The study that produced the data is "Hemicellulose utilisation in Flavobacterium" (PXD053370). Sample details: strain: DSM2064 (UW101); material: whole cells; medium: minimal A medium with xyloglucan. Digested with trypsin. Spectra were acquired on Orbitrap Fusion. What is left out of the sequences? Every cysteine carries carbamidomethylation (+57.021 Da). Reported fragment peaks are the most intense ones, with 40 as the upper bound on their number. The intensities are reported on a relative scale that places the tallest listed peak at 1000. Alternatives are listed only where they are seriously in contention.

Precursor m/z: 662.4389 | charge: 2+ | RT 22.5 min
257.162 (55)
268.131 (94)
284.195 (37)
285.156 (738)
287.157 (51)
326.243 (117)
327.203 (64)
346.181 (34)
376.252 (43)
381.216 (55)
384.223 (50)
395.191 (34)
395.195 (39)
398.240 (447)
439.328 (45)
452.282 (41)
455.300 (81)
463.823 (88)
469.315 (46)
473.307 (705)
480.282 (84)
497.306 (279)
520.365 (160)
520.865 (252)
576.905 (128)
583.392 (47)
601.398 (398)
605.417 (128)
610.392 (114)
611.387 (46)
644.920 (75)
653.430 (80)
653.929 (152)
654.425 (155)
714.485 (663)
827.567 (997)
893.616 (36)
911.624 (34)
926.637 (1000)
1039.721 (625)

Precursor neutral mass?
Using (m/z − 1.00728) × 2, the mass is 1322.863 Da.

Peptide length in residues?
12 amino acid residues.

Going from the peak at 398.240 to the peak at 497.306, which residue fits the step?
The gap comes to 99.066. The residue that fits is valine (V), residue mass 99.068.

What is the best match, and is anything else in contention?
NGIIVIIKPTKK, 99%

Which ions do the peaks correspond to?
{"y3": 376.252, "y4": 473.307, "y5": 601.398, "y6": 714.485, "y7": 827.567, "y8": 926.637, "y8²⁺": 463.823, "y9": 1039.721, "y9²⁺": 520.365, "y10²⁺": 576.905, "y11²⁺": 605.417, "b3": 285.156, "b4": 398.240, "b5": 497.306, "b6": 610.392, "y4-H2O": 455.300, "y5-H2O": 583.392, "b3-NH3": 268.131, "b4-NH3": 381.216, "b5-NH3": 480.282, "a3": 257.162, "a5": 469.315, "p-H2O²⁺": 653.430, "p-NH3²⁺": 653.929, "int GII": 284.195, "int IIV": 326.243, "int KPT": 327.203, "int IIVI": 439.328, "p-NH3²⁺ iso1": 654.425}

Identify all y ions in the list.
y3, y4, y5, y6, y7, y8, y9, y10 and y11.

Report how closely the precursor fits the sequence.
A theoretical m/z of 662.4398 puts the error at -1.3 ppm.

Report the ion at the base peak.
The identity of the m/z 926.637 peak is y8: the last 8 residues (VIIKPTKK), charge 1+.

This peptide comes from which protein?
Biopolymer transport protein ExbD/TolR (BB050_02035, A0AAC9D1R6, Flavobacterium anhuiense), residues 137 to 148; the same sequence is also encoded elsewhere (other genes: 1).